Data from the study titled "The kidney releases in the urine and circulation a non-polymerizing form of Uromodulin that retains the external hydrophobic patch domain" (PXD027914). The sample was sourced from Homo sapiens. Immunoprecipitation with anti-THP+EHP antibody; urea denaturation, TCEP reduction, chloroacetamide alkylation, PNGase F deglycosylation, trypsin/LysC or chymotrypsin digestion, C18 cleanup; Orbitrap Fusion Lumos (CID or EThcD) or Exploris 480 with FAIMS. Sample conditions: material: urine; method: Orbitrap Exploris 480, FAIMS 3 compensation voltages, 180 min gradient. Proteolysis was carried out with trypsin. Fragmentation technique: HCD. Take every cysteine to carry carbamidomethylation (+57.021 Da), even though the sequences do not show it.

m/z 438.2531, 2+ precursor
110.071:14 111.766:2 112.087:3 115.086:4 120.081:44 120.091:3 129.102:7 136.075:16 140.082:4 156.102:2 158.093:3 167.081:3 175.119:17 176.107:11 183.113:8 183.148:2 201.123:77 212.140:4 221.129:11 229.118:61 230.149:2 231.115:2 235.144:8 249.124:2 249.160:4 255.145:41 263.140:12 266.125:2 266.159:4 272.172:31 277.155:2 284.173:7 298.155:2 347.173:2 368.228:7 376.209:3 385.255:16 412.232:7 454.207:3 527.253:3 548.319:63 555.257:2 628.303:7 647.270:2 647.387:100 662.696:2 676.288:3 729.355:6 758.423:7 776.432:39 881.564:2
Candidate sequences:
1) VEVYLPR, confident, 99%
Calculated mass: 874.4913 Da
Backbone bonds with an ion: 6 of 6
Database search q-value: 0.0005
Taxon: Homo sapiens
Neutral mass: 874.492 Da
Fragment annotation:
110.071 14 none
111.766 2 none
112.087 3 immonium R-NH3
115.086 4 none
120.081 44 none
120.091 3 none
129.102 7 none
136.075 16 immonium Y
140.082 4 none
156.102 2 none
158.093 3 y1-NH3
167.081 3 none
175.119 17 y1
176.107 11 none
183.113 8 none
183.148 2 none
201.123 77 a2
212.140 4 none
221.129 11 none
229.118 61 b2
230.149 2 none
231.115 2 none
235.144 8 internal-VY-CO
249.124 2 none
249.160 4 internal-YL-CO
255.145 41 y2-NH3
263.140 12 internal-VY
266.125 2 none
266.159 4 none
272.172 31 y2
277.155 2 internal-YL
284.173 7 none
298.155 2 none
347.173 2 none
368.228 7 y3-NH3
376.209 3 none
385.255 16 y3
412.232 7 none
454.207 3 none
527.253 3 none
548.319 63 y4
555.257 2 none
628.303 7 none
647.270 2 none
647.387 100 y5
662.696 2 none
676.288 3 none
729.355 6 none
758.423 7 y6-H2O
776.432 39 y6
881.564 2 none